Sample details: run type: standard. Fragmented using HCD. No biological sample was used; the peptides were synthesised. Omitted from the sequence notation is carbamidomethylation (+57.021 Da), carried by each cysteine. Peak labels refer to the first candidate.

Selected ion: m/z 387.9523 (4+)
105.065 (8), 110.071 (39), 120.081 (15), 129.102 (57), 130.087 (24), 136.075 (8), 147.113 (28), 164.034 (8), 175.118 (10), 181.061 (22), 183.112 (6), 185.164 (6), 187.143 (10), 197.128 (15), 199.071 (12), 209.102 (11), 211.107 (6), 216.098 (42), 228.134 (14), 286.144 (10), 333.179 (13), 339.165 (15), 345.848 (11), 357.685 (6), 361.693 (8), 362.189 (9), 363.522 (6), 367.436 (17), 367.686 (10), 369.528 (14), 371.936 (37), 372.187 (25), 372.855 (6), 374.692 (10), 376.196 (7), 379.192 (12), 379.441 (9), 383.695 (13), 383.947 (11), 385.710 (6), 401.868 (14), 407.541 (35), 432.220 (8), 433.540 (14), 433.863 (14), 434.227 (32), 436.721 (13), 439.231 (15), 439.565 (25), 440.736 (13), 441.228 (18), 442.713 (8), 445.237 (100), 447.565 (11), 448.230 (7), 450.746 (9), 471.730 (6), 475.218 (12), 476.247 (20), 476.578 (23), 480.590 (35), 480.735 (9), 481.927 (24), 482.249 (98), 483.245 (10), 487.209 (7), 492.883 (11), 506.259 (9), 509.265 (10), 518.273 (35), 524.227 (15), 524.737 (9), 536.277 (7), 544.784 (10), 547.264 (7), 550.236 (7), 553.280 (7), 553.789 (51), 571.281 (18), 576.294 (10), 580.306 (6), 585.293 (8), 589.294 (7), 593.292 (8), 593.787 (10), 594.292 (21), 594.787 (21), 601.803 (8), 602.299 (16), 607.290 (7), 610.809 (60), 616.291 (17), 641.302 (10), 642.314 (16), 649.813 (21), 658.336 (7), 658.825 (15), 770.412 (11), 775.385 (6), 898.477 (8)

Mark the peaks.
147.113: y1 | 333.179: y3 | 434.227: y4 | 571.281: y5 | 286.144: y5 2+ | 642.314: y6 | 770.412: y7 | 385.710: y7 2+ | 898.477: y8 | 518.273: y9 2+ | 345.848: y9 3+ | 553.789: y10 2+ | 369.528: y10 3+ | 610.809: y11 2+ | 407.541: y11 3+ | 445.237: y12 3+ | 216.098: b2 | 129.102: y1-H2O | 130.087: y1-NH3 | 209.102: y4-NH3 2+ | 553.280: y5-H2O | 440.736: y8-H2O 2+ | 441.228: y8-NH3 2+ | 509.265: y9-H2O 2+ | 544.784: y10-H2O 2+ | 601.803: y11-H2O 2+ | 602.299: y11-NH3 2+ | 658.336: y12-H2O 2+ | 199.071: b2-NH3 | 383.695: parent-NH3 4+ | 228.134: int(LN) | 110.071: immonium H | 383.947: parent-NH3 4+ 13C

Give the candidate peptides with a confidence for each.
{"SQLNAHQKAHTGEK": "99%"}